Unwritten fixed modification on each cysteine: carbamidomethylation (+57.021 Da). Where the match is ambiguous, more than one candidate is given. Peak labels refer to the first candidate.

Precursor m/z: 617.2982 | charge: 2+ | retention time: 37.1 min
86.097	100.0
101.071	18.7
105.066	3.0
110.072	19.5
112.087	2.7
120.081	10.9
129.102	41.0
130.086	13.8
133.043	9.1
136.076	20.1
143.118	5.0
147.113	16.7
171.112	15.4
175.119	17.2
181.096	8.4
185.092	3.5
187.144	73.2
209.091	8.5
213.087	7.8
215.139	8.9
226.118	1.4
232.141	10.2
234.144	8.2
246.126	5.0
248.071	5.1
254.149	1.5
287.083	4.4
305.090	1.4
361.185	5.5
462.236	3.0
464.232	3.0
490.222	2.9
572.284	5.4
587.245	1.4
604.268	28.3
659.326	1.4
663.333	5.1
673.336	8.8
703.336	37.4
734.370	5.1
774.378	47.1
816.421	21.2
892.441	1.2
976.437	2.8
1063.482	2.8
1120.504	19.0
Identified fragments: 86.10 [immonium L/I]; 703.34 [y6]; 604.27 [y5]; 816.42 [y7]; 1120.50 [y10]; 175.12 [y1]; 171.11 [b2]; 232.14 [y2]; 133.04 [immonium C(cam)]; 361.19 [y3]; 248.07 [internal SC]; 143.12 [a2]; 287.08 [internal GSC-H2O]; 490.22 [y4]; 1063.48 [y9]; 112.09 [immonium R-NH3]; 305.09 [internal GSC]; 587.25 [y5-NH3]
Leading candidate: IGSCLVNEEGR
Reliability: near certain, 99%
Precursor mass error: -0.1 ppm; Cleavages seen: 9 of 10; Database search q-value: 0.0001; Observed mass: 1232.582 Da; Stretches of unproven order: S3-C4

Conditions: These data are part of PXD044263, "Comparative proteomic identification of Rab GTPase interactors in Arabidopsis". Organism: Arabidopsis thaliana. Sample details: strain: Col-0; material: roots; treatment: naphthyl acetic acid; dose: 5 µM; time: 3 days after treatment (17 days growth); medium: 0.3x Murashige and Skoog, 1% sucrose, liquid; extract: anti-GFP co-immunoprecipitation of crosslinked microsomes. Digested with trypsin. Mass spectrometer used: Q Exactive.